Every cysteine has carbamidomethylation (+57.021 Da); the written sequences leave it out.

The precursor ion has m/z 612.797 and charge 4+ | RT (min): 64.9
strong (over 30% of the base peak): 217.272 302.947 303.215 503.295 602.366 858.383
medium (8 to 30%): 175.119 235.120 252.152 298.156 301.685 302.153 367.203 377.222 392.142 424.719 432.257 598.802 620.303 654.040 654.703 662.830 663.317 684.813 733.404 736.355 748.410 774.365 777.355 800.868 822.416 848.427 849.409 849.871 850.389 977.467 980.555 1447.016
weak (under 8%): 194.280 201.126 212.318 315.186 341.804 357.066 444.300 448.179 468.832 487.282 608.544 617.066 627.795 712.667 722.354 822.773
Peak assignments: 503.295 = y(4) | 602.366 = y(5) | 858.383 = b(14)(2+) | 303.215 = y(2) | 848.427 = y(7) | 175.119 = y(1) | 301.685 = y(5)(2+) | 432.257 = y(3) | 736.355 = b(12)(2+) | 733.404 = y(6) | 977.467 = y(8) | 298.156 = b(2)-NH3 | 367.203 = y(6)(2+) | 662.830 = b(11)(2+) | 748.410 = b(6) | 777.355 = y(13)(2+) | 849.871 = b(14)-NH3(2+) | 252.152 = y(4)(2+) | 302.153 = b(5)-NH3(2+) | 684.813 = y(11)(2+) | 424.719 = y(7)(2+) | 800.868 = b(13)(2+) | 377.222 = FTK internal | 608.544 = prec-NH3(4+) | 315.186 = b(2)
Putative IDs:
- KWGFTKFNADEFEDMVAEKR (99%)
Monoisotopic mass: 2447.1580 Da
Bond coverage: 13 of 19
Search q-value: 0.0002
Observed mass: 2447.159 Da

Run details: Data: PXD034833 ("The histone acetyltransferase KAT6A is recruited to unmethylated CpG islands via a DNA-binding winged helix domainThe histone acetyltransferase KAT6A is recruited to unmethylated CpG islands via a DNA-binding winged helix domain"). The origin of the sample is Homo sapiens. Sample conditions: strain: HEK293; material: cells; extract: FLAG immunoprecipitation. Protein digestion was performed with trypsin. Peptides were fragmented with HCD and the spectra were recorded on Q Exactive HF.